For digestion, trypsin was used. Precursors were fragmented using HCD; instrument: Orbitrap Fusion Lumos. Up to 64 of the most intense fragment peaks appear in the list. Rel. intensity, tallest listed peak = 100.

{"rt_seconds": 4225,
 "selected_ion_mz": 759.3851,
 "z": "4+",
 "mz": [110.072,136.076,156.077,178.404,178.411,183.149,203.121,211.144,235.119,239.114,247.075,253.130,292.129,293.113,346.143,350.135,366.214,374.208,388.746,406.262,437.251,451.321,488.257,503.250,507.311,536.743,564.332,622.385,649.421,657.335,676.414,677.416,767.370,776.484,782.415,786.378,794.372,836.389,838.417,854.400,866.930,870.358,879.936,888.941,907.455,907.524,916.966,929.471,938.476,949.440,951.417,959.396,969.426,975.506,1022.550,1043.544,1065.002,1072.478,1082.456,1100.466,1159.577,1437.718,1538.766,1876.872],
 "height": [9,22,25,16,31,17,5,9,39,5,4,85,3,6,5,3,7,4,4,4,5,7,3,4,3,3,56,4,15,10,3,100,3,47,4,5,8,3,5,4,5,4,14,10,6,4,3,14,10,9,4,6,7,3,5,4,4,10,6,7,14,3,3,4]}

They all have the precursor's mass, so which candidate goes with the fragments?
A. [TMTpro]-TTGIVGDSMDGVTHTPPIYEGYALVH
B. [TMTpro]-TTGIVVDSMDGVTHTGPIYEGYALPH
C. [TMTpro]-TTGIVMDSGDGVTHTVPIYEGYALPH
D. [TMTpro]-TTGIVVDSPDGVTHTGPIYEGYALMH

Choose C, [TMTpro]-TTGIVMDSGDGVTHTVPIYEGYALPH.

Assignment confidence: 99%
Interpreted peaks:
677.42 → b4
253.13 → y2
564.33 → b3
776.48 → b5
235.12 → y2-H2O
156.08 → y1
136.08 → immonium Y
183.15 → internal PI-CO
649.42 → a4
879.94 → b15-H2O++
1159.58 → y10
929.47 → b16-H2O++
888.94 → b15++
938.48 → b16++
657.34 → y6
110.07 → immonium H
211.14 → internal PI
949.44 → y8
366.21 → y3
293.11 → internal YE
1022.55 → b7
346.14 → internal VMD
838.42 → b14++
786.38 → y7
437.25 → y4
239.11 → internal TH
406.26 → b1
247.08 → internal MD
503.25 → internal PIYE
1043.54 → b18++
374.21 → internal PIY
907.52 → b6
1538.77 → b13
350.14 → internal YEG
507.31 → b2
1437.72 → b12
292.13 → internal GYA